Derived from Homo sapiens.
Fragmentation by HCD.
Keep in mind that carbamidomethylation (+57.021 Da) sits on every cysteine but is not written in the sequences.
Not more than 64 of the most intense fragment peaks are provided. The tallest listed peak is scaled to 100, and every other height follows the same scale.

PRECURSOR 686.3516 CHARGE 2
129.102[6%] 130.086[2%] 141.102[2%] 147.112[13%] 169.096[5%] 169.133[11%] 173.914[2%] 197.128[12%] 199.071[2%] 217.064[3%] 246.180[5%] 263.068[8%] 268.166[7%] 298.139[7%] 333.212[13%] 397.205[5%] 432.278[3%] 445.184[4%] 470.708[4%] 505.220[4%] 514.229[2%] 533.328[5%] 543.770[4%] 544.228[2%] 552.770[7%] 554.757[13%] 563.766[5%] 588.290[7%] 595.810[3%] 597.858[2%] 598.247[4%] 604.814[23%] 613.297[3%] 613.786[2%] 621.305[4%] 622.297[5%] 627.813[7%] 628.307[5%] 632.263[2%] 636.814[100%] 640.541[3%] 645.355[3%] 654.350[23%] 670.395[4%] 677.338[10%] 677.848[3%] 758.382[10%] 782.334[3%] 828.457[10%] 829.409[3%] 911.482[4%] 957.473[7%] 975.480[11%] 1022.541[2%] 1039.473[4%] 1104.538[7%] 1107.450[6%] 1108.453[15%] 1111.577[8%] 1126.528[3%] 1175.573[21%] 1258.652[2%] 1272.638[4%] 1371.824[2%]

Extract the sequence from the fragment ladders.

The neutral mass of the precursor (m/z 686.3516, 2+) is 1370.689 Da.

y ladder, starting at 19.018 for water plus a proton, read from the C-terminus:
y1 147.112: +128.094 = K
y2 246.180: +99.068 = V
y3 333.212: +87.032 = S
y4 432.278: +99.066 = V
y5 533.328: +101.050 = T
y6 670.395: +137.067 = H
y8 828.457: +158.062 = a gap (could be A + S, or G + T, in either order)
y9 975.480: +147.023 = M(+15.99)
y10 1104.538: +129.058 = E
y11 1175.573: +71.035 = A
y12 1272.638: +97.065 = P
Subtracting the last y ion from MH+: 99.06 = V

With a proton (1.007) as the starting point, the b ladder from the N-terminus reads:
b2 197.128: +196.121 = a gap (could be P + V, in either order)
b3 268.166: +71.038 = A
b4 397.205: +129.039 = E
b(n) 1039.473: +642.268 = a gap (residues unknown)
Interval from the last b ion to the full peptide (MH+ less H2O): 314.21 = a gap (residues unknown)

These singly charged ions give only part of the sequence: VPAEM[+15.9949][gap 158.062]HTVSVK.

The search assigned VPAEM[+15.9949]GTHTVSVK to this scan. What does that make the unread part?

GT accounts for the 158.062 gap (calc. 158.069).
Peptide mass: 1370.686 Da (calculated).

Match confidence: 99%
Explained peaks: y1 147.11; y2 246.18; y3 333.21; y4 432.28; y5 533.33; y6 670.40; y8 828.46; y9 975.48; y10 1104.54; y10^2 552.77; y11 1175.57; y11^2 588.29; y12 1272.64; y12^2 636.81; b2 197.13; b3 268.17; b4 397.21; b9^2 470.71; b10 1039.47; b11 1126.53; b11^2 563.77; b12^2 613.30; y1-H2O 129.10; y1-NH3 130.09; y9-H2O 957.47; y10-H2O^2 543.77; y11-CH4SO 1111.58; y12-CH4SO^2 604.81; y12-H2O^2 627.81; y12-NH3^2 628.31; b11-H2O^2 554.76; a2 169.13; parent-CH4SO^2 654.35; parent-H2O^2 677.34; parent-NH3^2 677.85; PA-CO internal 141.10; PA internal 169.10; PAE internal 298.14